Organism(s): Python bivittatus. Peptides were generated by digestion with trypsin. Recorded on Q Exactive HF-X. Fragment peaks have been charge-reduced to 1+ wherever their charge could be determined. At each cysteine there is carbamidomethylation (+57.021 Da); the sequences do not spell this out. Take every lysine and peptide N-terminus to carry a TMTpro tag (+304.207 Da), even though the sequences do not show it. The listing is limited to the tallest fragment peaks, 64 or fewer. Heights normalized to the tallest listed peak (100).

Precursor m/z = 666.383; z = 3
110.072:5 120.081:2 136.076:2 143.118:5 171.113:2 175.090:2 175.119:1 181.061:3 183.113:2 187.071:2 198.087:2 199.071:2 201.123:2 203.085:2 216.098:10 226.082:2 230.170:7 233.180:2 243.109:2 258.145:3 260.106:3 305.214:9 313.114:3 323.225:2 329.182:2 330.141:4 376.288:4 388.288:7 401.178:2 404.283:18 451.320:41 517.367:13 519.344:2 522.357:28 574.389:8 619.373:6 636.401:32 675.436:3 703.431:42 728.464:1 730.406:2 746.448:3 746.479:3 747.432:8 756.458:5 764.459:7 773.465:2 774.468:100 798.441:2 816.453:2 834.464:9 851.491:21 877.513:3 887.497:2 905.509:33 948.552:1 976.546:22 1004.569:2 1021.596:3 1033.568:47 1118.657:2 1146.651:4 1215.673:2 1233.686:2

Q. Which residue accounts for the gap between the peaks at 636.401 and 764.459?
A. Between the peaks lies a gap of 128.058, matching glutamine (Q), for which the residue mass is 128.059.

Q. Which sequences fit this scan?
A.
- VLGEAMAGISQNAK - 99%

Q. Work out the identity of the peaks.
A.
451.320,y1
522.357,y2
636.401,y3
764.459,y4
851.491,y5
1021.596,y7
404.283,b1
517.367,b2
574.389,b3
703.431,b4
774.468,b5
905.509,b6
976.546,b7
1033.568,b8
1146.651,b9
1233.686,b10
619.373,y3-17
746.448,y4-18
747.432,y4-17
834.464,y5-17
1004.569,y7-17
756.458,b5-18
887.497,b6-18
1215.673,b10-18
376.288,a1
675.436,a4
746.479,a5
877.513,a6
948.552,a7
1118.657,a9
143.118,int. LG-28
171.113,int. LG
175.090,int. AM-28
183.113,int. IS-18
187.071,int. GE
198.087,int. SQ-18
201.123,int. IS
203.085,int. AM
216.098,int. SQ
243.109,int. QN
258.145,int. GIS
260.106,int. MAG
329.182,int. ISQ
330.141,int. SQN
401.178,int. SQNA
305.214,tag ion

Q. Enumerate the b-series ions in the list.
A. b1, b2, b3, b4, b5, b6, b7, b8, b9 and b10.

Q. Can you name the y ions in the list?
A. y1, y2, y3, y4, y5 and y7.